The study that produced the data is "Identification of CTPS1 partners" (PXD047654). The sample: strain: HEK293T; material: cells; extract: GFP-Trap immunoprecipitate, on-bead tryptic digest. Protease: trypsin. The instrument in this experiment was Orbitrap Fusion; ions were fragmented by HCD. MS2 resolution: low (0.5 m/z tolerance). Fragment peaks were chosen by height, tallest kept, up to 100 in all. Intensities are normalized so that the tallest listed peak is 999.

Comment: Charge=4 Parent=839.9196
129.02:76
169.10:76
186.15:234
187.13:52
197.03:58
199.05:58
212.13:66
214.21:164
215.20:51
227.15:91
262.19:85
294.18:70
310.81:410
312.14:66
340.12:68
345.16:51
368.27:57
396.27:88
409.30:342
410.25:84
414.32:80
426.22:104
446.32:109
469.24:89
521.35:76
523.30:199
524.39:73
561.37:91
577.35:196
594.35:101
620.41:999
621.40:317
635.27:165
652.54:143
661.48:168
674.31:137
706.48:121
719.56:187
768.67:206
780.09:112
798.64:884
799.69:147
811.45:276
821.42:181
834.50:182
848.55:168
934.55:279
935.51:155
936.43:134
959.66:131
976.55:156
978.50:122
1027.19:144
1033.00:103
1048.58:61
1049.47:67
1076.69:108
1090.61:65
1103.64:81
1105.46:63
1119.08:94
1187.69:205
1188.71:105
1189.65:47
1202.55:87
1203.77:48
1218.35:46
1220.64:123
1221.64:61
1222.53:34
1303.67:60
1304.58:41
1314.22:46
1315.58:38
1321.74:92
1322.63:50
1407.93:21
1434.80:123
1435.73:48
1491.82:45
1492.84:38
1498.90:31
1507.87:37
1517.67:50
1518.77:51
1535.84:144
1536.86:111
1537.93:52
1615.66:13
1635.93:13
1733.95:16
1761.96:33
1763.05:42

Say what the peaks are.
426.22 -> y4 | 523.30 -> y5 | 262.19 -> y5^2+ | 620.41 -> y6 | 310.81 -> y6^2+ | 719.56 -> y7 | 848.55 -> y8 | 976.55 -> y9 | 1090.61 -> y10 | 1187.69 -> y11 | 594.35 -> y11^2+ | 1498.90 -> y14 | 798.64 -> y15^2+ | 214.21 -> b2 | 345.16 -> b3 | 1220.64 -> b10 | 1321.74 -> b11 | 661.48 -> b11^2+ | 1434.80 -> b12 | 1535.84 -> b13 | 768.67 -> b13^2+ | 1761.96 -> b15 | 978.50 -> b17^2+ | 409.30 -> y4-NH3 | 959.66 -> y9-NH3 | 1202.55 -> b10-H2O | 1303.67 -> b11-H2O | 1518.77 -> b13-NH3 | 1076.69 -> b19-H2O^2+ | 186.15 -> a2 | 1507.87 -> a13 | 410.25 -> y4-NH3 M+1 | 524.39 -> y5 M+1 | 621.40 -> y6 M+1 | 1188.71 -> y11 M+1 | 1221.64 -> b10 M+1 | 1322.63 -> b11 M+1 | 1435.73 -> b12 M+1 | 1536.86 -> b13 M+1 | 1763.05 -> b15 M+1

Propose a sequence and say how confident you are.
VNMISREQFDTLTPEPPVDPNQEVPPGPPR
Confidence: 99%

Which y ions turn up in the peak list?
y4, y5, y6, y7, y8, y9, y10, y11, y14 and y15.

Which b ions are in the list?
b2, b3, b10, b11, b12, b13, b15 and b17.

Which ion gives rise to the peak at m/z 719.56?
The ion y7 accounts for m/z 719.56: the last 7 residues (VPPGPPR), charge 1+.